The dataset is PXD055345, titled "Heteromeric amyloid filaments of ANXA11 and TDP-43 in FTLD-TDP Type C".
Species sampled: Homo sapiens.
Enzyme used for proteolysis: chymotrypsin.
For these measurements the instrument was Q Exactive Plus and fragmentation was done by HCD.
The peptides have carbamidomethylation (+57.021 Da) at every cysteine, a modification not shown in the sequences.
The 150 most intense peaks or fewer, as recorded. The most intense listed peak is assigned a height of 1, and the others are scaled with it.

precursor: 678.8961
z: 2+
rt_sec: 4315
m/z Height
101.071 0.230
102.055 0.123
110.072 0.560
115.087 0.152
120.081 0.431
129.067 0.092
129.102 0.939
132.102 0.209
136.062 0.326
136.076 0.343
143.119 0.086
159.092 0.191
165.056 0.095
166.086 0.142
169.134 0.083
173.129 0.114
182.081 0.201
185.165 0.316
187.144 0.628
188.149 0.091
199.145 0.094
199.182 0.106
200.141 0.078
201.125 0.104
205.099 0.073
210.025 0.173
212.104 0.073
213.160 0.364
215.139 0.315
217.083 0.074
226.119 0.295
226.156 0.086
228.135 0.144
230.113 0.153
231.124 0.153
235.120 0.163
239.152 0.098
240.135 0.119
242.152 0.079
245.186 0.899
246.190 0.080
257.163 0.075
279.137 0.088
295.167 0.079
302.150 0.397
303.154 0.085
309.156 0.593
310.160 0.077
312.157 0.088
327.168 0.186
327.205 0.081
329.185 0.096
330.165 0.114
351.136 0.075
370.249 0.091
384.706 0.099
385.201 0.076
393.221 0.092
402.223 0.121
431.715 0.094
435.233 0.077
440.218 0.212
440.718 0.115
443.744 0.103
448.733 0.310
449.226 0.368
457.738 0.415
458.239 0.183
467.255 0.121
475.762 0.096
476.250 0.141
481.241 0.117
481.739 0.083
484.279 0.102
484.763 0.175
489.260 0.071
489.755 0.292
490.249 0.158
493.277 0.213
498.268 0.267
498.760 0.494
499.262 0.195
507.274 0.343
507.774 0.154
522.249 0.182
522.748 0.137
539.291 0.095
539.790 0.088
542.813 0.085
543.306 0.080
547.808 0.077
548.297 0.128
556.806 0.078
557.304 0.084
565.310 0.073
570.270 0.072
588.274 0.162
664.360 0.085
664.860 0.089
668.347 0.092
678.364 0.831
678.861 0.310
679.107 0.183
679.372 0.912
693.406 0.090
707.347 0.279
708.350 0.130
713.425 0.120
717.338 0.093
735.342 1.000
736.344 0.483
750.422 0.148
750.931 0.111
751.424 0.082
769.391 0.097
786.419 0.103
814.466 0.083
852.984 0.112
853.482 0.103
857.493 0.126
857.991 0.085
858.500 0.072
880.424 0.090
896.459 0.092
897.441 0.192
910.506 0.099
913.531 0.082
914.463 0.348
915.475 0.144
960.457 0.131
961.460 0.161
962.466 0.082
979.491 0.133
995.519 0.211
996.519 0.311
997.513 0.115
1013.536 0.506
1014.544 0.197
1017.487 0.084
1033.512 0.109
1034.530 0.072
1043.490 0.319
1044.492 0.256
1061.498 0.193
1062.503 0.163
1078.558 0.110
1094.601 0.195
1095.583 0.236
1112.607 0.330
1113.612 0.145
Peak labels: y1 at 132.10, y2 at 245.19, b2 at 257.16, b3 at 370.25, b7 at 786.42, b8 at 914.46, b8++ at 457.74, b9 at 1013.54, b9++ at 507.27, b10 at 1112.61, b10++ at 556.81, b2-H2O at 239.15, b2-NH3 at 240.14, b4-NH3 at 467.26, b6-NH3 at 668.35, b7-NH3 at 769.39, b7-H2O++ at 384.71, b7-NH3++ at 385.20, b8-H2O at 896.46, b8-NH3 at 897.44, b8-H2O++ at 448.73, b8-NH3++ at 449.23, b9-H2O at 995.52, b9-NH3 at 996.52, b9-H2O++ at 498.27, b9-NH3++ at 498.76, b10-H2O at 1094.60, b10-NH3 at 1095.58, b10-H2O++ at 547.81, b10-NH3++ at 548.30, a1 at 101.07, internal-QVV at 327.21, internal-TQV at 329.19, y2 M+1 at 246.19, b8++ M+1 at 458.24, b9-NH3++ M+1 at 499.26, b9++ M+1 at 507.77, b10++ M+1 at 557.30, b9 M+1 at 1014.54, b10 M+1 at 1113.61
Ranked matches: {"QKLNSNTQVVLL": "almost certain"}
Modified residues: none | Precursor error: +0.3 ppm | Backbone bonds with an ion: 7 of 11 | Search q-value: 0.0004 | Protein: Eukaryotic initiation factor 4A-I (EIF4A1, P60842) | Observed mass: 1355.778 Da | Order not shown by the fragments: Q1-K2, N4-T7